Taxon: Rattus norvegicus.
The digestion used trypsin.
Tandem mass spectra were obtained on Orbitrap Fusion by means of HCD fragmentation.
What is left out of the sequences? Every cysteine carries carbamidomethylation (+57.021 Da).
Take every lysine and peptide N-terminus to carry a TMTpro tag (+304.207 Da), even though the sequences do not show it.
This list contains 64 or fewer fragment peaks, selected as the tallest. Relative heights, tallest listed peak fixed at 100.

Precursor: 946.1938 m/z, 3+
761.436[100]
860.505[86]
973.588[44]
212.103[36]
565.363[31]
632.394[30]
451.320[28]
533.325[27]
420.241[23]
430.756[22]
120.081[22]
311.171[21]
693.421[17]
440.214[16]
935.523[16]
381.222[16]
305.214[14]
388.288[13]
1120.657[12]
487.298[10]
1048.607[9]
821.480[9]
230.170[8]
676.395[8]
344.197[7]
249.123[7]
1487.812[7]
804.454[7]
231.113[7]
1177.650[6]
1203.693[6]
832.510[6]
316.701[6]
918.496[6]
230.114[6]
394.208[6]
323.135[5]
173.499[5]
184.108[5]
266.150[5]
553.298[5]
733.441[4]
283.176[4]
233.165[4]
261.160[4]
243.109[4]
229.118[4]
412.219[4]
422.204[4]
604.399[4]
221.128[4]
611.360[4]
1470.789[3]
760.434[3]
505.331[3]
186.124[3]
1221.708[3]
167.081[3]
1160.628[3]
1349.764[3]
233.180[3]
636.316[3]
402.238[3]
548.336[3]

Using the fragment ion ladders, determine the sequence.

Since the precursor at m/z 946.1938 has charge 3+, its neutral mass is 2835.560 Da.

y ions read from the C-terminal end; the starting point is water plus a proton (19.018):
y1 451.320: +432.302 = K(+304.21)
y2 565.363: +114.043 = N
y3 693.421: +128.058 = Q
y4 821.480: +128.059 = Q
y5 935.523: +114.043 = N
y6 1048.607: +113.084 = L/I
y7 1177.650: +129.043 = E
y? 1487.812: +310.162 = a gap of unknown composition
Step from the last y ion to MH+: 1348.75 = a gap of unknown composition

b ions: N-terminus first, starting mass one proton (1.007):
b1 420.241: +419.234 = D with the terminal +304.21
b2 533.325: +113.084 = L/I
b3 632.394: +99.069 = V
b4 761.436: +129.042 = E
b5 860.505: +99.069 = V
b6 973.588: +113.083 = L/I
b7 1120.657: +147.069 = F
b8 1221.708: +101.051 = T
b9 1349.764: +128.056 = Q

So far the sequence reads DLVEVLFTQ[gap 310.162]ELNQQNK, with masses in place of the unread parts. L stands for leucine or isoleucine, which have the same mass.

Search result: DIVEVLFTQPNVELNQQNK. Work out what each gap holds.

310.162 = PNV (calculated 310.164)
The peptide's calculated mass is 2835.563 Da.

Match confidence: confident, 99%
Ion assignments: 761.436 -> b4 | 860.505 -> b5 | 973.588 -> b6 | 212.103 -> int. PN | 565.363 -> y2 | 632.394 -> b3 | 451.320 -> y1 | 533.325 -> b2 | 420.241 -> b1 | 120.081 -> F immonium | 311.171 -> int. PNV | 693.421 -> y3 | 440.214 -> int. PNVE | 935.523 -> y5 | 305.214 -> whole tag | 1120.657 -> b7 | 1048.607 -> y6 | 821.480 -> y4 | 676.395 -> y3-NH3 | 249.123 -> int. FT | 1487.812 -> y10 | 804.454 -> y4-NH3 | 231.113 -> int. FT-H2O | 1177.650 -> y7 | 1203.693 -> b8-H2O | 832.510 -> a5 | 918.496 -> y5-NH3 | 230.114 -> int. TQ | 184.108 -> int. PN-CO | 553.298 -> int. PNVEL | 733.441 -> a4 | 233.165 -> int. LF-CO | 261.160 -> int. LF | 243.109 -> int. NQ | 229.118 -> int. VE | 604.399 -> a3 | 221.128 -> int. FT-CO | 1470.789 -> y10-NH3 | 505.331 -> a2 | 1221.708 -> b8 | 1160.628 -> y7-NH3 | 1349.764 -> b9 | 548.336 -> y2-NH3